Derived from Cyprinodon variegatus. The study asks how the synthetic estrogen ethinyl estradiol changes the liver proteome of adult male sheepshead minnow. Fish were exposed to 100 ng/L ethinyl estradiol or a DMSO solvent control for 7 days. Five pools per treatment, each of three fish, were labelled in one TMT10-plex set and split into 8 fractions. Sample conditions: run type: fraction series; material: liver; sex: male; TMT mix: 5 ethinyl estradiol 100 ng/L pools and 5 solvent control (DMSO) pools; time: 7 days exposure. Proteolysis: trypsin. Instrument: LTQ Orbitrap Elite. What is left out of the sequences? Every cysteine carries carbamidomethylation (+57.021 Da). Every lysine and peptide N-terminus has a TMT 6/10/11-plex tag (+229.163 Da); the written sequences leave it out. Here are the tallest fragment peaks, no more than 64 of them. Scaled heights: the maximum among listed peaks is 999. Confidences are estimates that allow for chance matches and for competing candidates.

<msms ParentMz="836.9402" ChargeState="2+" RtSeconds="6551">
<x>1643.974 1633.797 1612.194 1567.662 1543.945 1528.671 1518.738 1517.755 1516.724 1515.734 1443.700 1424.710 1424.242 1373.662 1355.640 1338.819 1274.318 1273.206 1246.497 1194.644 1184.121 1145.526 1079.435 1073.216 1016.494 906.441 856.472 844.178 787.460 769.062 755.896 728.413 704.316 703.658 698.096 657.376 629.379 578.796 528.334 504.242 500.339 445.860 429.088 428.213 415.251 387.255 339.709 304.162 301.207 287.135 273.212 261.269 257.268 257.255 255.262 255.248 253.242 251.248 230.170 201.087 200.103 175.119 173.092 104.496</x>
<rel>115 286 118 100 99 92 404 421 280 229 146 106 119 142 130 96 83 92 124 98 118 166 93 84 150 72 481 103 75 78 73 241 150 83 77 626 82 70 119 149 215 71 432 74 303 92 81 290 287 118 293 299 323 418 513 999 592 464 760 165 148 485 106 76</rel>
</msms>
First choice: ANLEAQIAEAEER 0.99
Molecular formula: C67[13C]4H118N19[15N]O26; Monoisotopic mass: 1671.8631 Da; Precursor mass error: +1.7 ppm; Bonds covered: 10 of 12; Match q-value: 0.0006; Observed mass: 1671.866 Da; Order taken from the database: A8-E9, A10-E11
Fragment ions:
y1 175.119
tag ion 230.170
a1 273.212
y2-NH3 287.135
b1 301.207
y2 304.162
a2 387.255
b2 415.251
internal NLEA 428.213
a3 500.339
y4 504.242
b3 528.334
a4 629.379
b4 657.376
y6 704.316
b5 728.413
b6 856.472
y9 1016.494
y10 1145.526
y12-NH3 1355.640